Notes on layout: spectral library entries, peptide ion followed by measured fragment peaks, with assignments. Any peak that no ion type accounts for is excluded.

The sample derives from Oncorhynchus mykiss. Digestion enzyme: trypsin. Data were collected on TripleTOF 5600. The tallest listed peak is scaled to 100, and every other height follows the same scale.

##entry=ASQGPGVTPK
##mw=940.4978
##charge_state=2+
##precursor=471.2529
m/z       Relative  Ion
244.1663  79        y2
269.1256  10        b3-18
344.1564  6         b4
345.2088  28        y3
383.2187  13        y8-18(2+)
392.2249  15        y8(2+)
598.3558  36        y6
655.3746  100       y7
698.3497  6         b8
766.4036  11        y8-17
783.4310  12        y8
Confidence in the match: 99%